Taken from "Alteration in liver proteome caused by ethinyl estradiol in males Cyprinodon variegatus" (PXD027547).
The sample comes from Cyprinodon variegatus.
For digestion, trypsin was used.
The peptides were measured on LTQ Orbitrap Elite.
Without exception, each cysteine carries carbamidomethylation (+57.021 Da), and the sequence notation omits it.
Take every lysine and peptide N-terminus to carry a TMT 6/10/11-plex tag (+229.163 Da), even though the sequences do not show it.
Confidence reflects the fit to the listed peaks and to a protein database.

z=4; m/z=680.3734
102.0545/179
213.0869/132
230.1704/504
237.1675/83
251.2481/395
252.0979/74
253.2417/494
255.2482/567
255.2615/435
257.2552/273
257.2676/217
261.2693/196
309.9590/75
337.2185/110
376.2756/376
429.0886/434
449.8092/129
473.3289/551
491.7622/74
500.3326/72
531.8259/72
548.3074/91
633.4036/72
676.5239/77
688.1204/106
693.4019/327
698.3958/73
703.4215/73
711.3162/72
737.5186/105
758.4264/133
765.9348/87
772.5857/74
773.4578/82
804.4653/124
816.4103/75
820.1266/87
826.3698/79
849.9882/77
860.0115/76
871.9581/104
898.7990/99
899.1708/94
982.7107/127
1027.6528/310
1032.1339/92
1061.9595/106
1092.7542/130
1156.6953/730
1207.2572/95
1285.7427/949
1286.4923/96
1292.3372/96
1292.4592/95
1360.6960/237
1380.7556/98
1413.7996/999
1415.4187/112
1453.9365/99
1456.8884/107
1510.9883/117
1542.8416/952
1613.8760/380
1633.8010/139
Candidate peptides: {"KEPLTEEQEAETATETPK": 0.99}
Mods: only the fixed ones
Calculated mass: 2717.4580 Da
Error: +2.4 ppm
Intensity explained: 47%
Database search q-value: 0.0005
Protein: Nucleolar protein 58 (A0A3Q2CV37)
Organism: Cyprinodon variegatus
Observed mass: 2717.464 Da
Residues whose order the peaks leave open: K1-T5, T12-A13, E15-T16
Marked peaks:
  376.28 y1
  473.33 y2
  237.17 y2++
  703.42 y4
  804.47 y5
  1027.65 b5
  1156.70 b6
  1285.74 b7
  1413.80 b8
  1542.84 b9
  1613.88 b10
  871.96 b11++
  698.40 b8-H2O++
  102.05 E immonium
  230.17 intact tag